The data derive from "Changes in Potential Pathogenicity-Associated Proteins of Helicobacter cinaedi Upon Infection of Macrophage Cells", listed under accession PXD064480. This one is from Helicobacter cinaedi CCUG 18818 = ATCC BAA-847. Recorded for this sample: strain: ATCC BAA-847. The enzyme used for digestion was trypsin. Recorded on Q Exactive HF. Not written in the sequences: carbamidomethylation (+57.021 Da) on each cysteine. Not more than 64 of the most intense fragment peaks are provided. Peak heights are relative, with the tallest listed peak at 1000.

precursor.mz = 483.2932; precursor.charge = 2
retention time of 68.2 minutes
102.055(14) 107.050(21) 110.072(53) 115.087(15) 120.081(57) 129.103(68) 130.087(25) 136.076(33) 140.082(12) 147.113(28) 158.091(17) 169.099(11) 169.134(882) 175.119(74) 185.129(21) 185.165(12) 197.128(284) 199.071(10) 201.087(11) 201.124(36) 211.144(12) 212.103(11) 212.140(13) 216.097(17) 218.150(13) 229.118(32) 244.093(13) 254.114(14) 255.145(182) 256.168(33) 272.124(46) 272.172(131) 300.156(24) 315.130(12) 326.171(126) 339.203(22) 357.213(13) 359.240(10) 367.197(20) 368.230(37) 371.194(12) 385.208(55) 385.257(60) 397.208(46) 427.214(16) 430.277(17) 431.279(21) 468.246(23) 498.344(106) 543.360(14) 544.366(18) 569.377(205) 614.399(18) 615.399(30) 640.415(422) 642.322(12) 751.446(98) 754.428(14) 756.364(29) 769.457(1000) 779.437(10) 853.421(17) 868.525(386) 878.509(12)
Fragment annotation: y1 +R = 175.119, y2 +P = 272.172, y3 +L = 385.257, y4 +L = 498.344, y5 +A = 569.377, y6 +A = 640.415, y7 +E = 769.457, y8 +V = 868.525, b2 +PV = 197.128, b3 +E = 326.171, b4 +A = 397.208, b5 +A = 468.246, y1-NH3 = 158.091, y2-NH3 = 255.145, y3-NH3 = 368.230, y7-H2O = 751.446, a2 = 169.134, int. AL = 185.129, int. EA = 201.087, int. VE-CO = 201.124, int. LP = 211.144, int. VE = 229.118, int. EAA-H2O = 254.114, int. EAA = 272.124, int. VEA = 300.156, int. VEAA = 371.194, int. EAAL = 385.208, imm. E = 102.055
Possible peptides:
#1 PVEAALLPR (99%)
PTMs: none
Mass error: +1.3 ppm
Intensity explained: 85%
Observed mass: 964.572 Da
Stretches of unproven order: none